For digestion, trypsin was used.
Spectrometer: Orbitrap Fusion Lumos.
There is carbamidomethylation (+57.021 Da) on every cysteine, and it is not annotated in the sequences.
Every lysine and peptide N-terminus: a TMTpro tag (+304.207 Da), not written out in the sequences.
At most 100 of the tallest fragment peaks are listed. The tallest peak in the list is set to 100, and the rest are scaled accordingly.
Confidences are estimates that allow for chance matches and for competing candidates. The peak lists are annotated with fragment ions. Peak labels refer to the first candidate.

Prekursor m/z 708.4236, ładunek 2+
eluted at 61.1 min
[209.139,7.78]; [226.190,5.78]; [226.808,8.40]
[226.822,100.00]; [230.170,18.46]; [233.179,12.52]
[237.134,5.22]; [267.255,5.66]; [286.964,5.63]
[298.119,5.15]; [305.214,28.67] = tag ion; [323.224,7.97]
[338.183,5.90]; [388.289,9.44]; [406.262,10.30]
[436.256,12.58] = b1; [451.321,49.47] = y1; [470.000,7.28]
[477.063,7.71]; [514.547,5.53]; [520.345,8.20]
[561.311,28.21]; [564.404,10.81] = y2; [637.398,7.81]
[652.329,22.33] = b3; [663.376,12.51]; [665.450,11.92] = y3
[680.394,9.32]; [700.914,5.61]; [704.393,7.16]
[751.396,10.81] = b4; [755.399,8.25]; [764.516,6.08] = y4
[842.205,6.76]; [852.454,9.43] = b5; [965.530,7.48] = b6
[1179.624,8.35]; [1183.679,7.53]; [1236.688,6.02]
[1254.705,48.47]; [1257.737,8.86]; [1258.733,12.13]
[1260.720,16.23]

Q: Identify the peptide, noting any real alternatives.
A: MTDVTIK
Confidence: 99%
Alternatives: none close

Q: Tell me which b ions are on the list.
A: b1, b3, b4, b5 and b6.